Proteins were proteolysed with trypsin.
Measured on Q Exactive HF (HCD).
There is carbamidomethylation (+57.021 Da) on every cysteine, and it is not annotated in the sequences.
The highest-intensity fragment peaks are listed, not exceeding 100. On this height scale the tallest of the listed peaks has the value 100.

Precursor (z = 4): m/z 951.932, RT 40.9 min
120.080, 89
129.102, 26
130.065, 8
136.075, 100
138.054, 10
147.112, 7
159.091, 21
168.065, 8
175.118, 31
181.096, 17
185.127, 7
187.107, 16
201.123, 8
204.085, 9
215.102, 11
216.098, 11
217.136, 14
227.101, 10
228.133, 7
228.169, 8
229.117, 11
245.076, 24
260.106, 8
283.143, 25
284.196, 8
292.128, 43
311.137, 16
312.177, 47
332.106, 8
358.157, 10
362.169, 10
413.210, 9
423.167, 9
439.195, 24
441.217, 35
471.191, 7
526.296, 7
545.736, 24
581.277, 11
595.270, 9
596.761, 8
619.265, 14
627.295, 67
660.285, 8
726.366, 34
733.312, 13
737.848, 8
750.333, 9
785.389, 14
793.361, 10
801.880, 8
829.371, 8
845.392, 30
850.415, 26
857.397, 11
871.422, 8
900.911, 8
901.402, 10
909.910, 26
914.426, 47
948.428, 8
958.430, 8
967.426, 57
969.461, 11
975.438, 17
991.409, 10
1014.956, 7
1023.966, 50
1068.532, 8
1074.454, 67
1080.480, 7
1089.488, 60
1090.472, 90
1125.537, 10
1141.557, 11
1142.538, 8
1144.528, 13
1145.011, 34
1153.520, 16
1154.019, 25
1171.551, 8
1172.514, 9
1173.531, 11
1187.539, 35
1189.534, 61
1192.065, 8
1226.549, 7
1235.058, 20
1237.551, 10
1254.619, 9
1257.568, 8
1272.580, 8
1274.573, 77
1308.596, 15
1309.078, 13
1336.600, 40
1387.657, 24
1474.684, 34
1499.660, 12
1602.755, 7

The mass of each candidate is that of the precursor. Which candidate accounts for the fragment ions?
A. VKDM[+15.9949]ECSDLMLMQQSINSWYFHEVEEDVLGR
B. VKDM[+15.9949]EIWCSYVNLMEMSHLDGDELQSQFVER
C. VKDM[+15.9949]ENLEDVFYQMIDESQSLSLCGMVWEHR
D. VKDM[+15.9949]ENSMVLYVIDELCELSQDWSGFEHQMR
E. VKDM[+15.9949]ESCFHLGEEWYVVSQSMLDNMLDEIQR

Answer: C
For the b and y ions, the match counts are 4 for A, 5 for B, 34 for C, 4 for D and 4 for E.

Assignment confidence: confident
Identified fragments: 120.080: imm(F); 136.075: imm(Y); 159.091: imm(W); 175.118: y1+; 187.107: int DV-CO; 201.123: int SL; 215.102: int DV; 216.098: int SQ; 228.133: int NL; 228.169: b2+; 229.117: int ID; 245.076: int ED; 260.106: int QM; 283.143: int FY-CO; 292.128: int YQ; 311.137: int FY; 312.177: y2+; 332.106: int DES; 358.157: b6-H2O++; 362.169: int DVF; 423.167: int YQM; 439.195: int FYQ; 441.217: y3+; 545.736: b9++; 595.270: b10++; 619.265: b5+; 627.295: y4+; 660.285: b11-NH3++; 726.366: y5+; 733.312: b6+; 737.848: y12++; 750.333: b12++; 793.361: y13-NH3++; 801.880: y13++; 829.371: b7-NH3+; 845.392: y14++; 857.397: y6+; 900.911: y15-H2O++; 901.402: y15-NH3++; 909.910: y15++; 914.426: y7+; 967.426: y16++; 975.438: b8+; 1014.956: y17-H2O++; 1023.966: y17++; 1074.454: y8+; 1080.480: y18-H2O++; 1089.488: y18++; 1090.472: b9+; 1125.537: b10-CH4SO+; 1145.011: y19-NH3++; 1153.520: y19++; 1154.019: y19++ iso1; 1172.514: b10-NH3+; 1187.539: y9+; 1189.534: b10+; 1226.549: y20-NH3++; 1235.058: y20++; 1274.573: y10+; 1308.596: y21++; 1336.600: b11+; 1387.657: y11+; 1474.684: y12+; 1499.660: b12+; 1602.755: y13+